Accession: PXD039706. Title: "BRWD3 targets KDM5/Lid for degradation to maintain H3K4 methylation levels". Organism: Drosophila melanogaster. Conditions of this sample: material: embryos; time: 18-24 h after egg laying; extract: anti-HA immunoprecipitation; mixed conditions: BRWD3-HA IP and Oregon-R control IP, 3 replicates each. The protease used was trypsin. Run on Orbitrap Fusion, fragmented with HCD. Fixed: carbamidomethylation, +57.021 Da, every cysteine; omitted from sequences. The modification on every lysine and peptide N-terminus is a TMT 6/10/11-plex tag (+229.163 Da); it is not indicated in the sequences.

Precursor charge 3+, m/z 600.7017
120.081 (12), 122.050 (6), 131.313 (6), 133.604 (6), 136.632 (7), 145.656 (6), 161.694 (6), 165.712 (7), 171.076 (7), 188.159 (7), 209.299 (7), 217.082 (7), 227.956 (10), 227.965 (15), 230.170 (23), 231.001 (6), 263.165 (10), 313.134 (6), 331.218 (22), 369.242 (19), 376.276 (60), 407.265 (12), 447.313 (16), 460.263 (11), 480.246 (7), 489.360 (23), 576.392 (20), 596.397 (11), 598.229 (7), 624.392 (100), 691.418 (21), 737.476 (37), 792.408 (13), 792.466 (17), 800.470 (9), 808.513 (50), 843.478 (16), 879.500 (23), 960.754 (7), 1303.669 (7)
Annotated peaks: internal TD 217.082, intact tag 230.170, b1 331.218, y1 376.276, internal PPVL 407.265, y2 489.360, y3 576.392, a4 596.397, b4 624.392, y4 691.418, b5 737.476, y5 792.466, b6 808.513, y6 879.500
Putative peptide: TPPVLAISTDSLK (confident)
Modifications: only the fixed ones
Calculated monoisotopic mass: 1799.0810 Da
Explained intensity: 64%
From protein: Acinus, isoform A (Acn, Q9VJ12)